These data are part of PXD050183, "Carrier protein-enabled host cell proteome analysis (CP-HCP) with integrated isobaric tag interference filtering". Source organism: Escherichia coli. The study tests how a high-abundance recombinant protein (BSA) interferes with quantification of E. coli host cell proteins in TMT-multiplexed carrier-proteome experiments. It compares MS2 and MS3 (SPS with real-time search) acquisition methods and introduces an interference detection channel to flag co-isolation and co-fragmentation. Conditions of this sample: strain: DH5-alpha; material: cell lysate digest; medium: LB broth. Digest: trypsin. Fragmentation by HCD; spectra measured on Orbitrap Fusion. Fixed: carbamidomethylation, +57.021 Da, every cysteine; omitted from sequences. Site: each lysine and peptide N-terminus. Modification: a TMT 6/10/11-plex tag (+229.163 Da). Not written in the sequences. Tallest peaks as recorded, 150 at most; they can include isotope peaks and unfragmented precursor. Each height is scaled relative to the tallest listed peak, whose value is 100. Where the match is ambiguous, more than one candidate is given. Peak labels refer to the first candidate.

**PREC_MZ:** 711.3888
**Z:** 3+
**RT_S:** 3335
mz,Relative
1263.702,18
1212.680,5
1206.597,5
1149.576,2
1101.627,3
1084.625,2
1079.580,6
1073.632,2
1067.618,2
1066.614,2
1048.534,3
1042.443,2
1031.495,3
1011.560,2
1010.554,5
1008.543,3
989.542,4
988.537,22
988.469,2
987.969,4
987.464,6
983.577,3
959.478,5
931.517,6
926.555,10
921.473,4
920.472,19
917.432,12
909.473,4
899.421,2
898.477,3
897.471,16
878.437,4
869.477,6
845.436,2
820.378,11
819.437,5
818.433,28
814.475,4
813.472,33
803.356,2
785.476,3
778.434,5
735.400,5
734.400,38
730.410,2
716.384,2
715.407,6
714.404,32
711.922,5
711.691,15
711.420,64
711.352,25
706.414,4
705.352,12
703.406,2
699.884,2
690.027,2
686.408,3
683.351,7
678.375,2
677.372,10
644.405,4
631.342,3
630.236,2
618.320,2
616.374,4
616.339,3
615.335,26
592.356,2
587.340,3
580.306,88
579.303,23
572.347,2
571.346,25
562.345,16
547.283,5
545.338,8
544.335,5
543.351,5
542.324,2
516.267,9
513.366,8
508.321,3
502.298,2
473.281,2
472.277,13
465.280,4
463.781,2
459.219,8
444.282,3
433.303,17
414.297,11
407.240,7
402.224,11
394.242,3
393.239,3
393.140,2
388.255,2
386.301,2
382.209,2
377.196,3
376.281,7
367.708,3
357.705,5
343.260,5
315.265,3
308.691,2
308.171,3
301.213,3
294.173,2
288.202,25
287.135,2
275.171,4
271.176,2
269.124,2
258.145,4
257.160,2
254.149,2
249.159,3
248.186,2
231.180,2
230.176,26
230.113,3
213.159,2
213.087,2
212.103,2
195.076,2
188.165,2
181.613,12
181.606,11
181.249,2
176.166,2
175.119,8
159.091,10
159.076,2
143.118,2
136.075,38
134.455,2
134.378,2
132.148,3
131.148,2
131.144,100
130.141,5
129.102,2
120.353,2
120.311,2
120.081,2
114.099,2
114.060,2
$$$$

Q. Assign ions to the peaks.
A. 376.28 (y1 +K), 433.30 (y2 +G), 562.35 (y3 +E), 677.37 (y4 +D), 734.40 (y5 +G), 367.71 (y5 2+), 920.47 (y6 +W), 1048.53 (y7 +Q), 1149.58 (y8 +T), 1206.60 (y9 +G), 402.22 (b2 +GN[Deamidated]), 516.27 (b3 +N), 615.34 (b4 +V), 714.40 (b5 +V), 813.47 (b6 +V), 926.56 (b7 +L), 983.58 (b8 +G), 1084.63 (b9 +T), 1212.68 (b10 +Q), 544.34 (y3-H2O), 716.38 (y5-H2O), 1031.50 (y7-NH3), 1066.61 (b9-H2O), 587.34 (a4), 686.41 (a5), 785.48 (a6), 269.12 (internal-GTQ-H2O), 287.14 (internal-GTQ), 159.09 (Imm-W), 130.14 (reporter), 131.14 (reporter), 131.15 (reporter), 132.15 (reporter 13C), 616.34 (b4 13C), 678.38 (y4 13C), 715.41 (b5 13C), 735.40 (y5 13C), 814.48 (b6 13C), 921.47 (y6 13C), 1067.62 (b9-H2O 13C)

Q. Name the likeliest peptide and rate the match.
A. GN[Deamidated]NVVVLGTQWGDEGK, probability 0.95